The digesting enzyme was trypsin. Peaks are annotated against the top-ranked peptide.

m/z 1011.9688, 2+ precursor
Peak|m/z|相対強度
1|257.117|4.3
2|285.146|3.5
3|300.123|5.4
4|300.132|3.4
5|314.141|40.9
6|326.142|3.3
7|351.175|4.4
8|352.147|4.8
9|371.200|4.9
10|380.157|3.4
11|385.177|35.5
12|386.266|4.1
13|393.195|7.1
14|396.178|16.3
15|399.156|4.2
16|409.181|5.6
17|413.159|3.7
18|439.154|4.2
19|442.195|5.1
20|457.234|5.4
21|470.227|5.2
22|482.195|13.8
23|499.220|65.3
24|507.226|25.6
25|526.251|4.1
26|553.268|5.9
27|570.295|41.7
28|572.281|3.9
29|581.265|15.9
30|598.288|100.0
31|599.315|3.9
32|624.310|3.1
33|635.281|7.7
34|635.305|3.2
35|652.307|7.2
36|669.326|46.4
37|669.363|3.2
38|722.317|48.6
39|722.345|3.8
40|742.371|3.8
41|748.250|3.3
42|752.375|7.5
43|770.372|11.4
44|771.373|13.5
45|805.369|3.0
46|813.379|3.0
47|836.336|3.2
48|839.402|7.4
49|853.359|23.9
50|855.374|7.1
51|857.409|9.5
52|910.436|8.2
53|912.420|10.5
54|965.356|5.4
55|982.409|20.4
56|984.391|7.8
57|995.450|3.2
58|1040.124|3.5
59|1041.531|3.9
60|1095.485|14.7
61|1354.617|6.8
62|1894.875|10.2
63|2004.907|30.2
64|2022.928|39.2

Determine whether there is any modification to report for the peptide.
Yes, namely carbamidomethylation on the N-terminus.

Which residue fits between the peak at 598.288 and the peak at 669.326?
Peak-to-peak difference 71.038; matches alanine (A), residue mass 71.037.

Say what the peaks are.
393.20 -> y3, 507.23 -> y4, 635.31 -> y5, 722.32 -> y6, 853.36 -> y7, 982.41 -> y8, 1095.49 -> y9, 1354.62 -> y12, 912.42 -> y18^2, 1894.88 -> y19, 314.14 -> b3, 385.18 -> b4, 442.20 -> b5, 499.22 -> b6, 598.29 -> b7, 669.33 -> b8, 770.37 -> b9, 857.41 -> b10, 1041.53 -> b12, 836.34 -> y7-17, 965.36 -> y8-17, 482.20 -> b6-17, 581.27 -> b7-17, 652.31 -> b8-17, 752.38 -> b9-18, 839.40 -> b10-18, 910.44 -> b11-18, 570.30 -> a7, 2022.93 -> parent

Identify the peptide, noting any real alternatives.
[Carbamidomethyl]-AANAGGVATSALEMSQNSMR (high)

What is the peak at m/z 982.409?
At m/z 982.409: y8, corresponding to the last 8 residues (EMSQNSMR), charge 1+.

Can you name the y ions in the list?
y3, y4, y5, y6, y7, y8, y9, y12, y18 and y19.